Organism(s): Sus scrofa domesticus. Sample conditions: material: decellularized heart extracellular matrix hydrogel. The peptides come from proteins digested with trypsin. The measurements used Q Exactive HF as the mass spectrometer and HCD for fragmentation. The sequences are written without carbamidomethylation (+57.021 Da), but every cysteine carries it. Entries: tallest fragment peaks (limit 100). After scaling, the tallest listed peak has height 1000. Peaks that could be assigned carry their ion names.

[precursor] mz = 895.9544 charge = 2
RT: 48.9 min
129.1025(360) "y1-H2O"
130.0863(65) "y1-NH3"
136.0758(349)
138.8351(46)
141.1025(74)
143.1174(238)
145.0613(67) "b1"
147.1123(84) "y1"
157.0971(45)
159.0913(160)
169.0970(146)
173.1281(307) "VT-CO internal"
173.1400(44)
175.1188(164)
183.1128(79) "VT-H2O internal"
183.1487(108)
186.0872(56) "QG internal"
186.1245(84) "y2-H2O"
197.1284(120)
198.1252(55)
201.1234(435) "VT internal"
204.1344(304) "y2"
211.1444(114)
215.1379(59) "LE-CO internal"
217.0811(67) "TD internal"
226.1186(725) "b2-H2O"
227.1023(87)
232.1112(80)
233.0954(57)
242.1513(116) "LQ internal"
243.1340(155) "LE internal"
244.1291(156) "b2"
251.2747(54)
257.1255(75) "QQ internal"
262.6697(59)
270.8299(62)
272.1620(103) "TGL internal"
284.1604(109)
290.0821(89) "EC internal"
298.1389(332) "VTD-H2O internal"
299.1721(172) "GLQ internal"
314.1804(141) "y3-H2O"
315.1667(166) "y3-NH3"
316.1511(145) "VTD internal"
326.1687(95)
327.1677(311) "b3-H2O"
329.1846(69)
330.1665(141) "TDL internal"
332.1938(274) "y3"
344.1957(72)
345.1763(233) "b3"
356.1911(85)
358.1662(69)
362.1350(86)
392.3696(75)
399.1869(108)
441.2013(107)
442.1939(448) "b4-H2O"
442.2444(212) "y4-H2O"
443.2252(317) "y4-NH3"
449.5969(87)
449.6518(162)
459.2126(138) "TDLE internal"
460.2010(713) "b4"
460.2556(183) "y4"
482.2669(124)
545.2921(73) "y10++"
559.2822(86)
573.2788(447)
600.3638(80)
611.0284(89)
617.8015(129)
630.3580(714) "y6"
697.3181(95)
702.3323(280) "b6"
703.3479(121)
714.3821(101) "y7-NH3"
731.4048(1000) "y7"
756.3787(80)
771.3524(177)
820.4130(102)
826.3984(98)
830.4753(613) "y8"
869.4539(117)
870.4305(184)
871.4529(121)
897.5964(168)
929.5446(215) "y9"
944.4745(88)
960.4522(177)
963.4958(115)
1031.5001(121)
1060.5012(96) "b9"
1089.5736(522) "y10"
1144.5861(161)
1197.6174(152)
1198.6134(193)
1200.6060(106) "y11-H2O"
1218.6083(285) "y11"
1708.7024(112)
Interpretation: (carb)-TVTDLECVVTGLQQGK - high
Chemical formula: C74H127N21O28S; Calculated mass: 1789.8880 Da; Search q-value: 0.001; Neutral mass: 1789.894 Da